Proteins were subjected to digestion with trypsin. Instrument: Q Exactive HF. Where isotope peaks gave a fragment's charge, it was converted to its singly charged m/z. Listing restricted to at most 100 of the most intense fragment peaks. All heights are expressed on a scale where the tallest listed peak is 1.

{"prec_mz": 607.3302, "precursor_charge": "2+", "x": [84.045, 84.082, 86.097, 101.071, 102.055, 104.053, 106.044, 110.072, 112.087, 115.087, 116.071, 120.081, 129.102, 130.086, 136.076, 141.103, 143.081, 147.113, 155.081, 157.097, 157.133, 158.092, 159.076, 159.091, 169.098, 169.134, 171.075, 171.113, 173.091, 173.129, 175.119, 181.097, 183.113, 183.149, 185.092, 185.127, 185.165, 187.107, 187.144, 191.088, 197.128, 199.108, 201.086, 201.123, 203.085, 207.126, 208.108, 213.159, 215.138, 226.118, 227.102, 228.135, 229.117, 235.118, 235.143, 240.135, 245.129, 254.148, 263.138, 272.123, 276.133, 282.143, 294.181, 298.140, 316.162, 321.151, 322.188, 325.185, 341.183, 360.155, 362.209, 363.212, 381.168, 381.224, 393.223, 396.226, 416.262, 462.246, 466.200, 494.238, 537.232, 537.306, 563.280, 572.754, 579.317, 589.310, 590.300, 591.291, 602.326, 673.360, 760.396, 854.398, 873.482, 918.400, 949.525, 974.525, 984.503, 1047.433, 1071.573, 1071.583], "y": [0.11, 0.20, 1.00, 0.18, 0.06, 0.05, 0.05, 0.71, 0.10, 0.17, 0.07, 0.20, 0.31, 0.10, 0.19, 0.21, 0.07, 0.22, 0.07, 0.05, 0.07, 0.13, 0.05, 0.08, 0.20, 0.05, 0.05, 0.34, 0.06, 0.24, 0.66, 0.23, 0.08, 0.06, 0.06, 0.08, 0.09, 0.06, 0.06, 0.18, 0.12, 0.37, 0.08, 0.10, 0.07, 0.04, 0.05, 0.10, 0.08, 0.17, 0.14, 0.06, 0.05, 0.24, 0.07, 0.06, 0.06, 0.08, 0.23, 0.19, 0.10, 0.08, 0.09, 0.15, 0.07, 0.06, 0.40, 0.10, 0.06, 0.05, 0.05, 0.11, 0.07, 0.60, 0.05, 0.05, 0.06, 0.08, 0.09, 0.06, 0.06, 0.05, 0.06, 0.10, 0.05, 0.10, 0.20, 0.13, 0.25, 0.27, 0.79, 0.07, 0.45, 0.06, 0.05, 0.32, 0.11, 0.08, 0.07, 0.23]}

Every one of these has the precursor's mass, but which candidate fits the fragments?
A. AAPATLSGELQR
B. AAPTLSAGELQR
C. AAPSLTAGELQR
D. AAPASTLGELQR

Option: B; peptide: AAPTLSAGELQR. b and y ions that find a matching peak: 7 for A, 11 for B, 8 for C and 7 for D.

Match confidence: 0.99
Fragment assignments:
immonium E-H2O: 84.045
immonium L/I: 86.097
immonium Q: 101.071
immonium E: 102.055
immonium R-NH3: 112.087
a2: 115.087
b2: 143.081
y1-NH3: 158.092
y1: 175.119
b3: 240.135
b4: 341.183
y3: 416.262
y5: 602.326
y6: 673.360
y7: 760.396
y8: 873.482
y9: 974.525
y10: 1071.583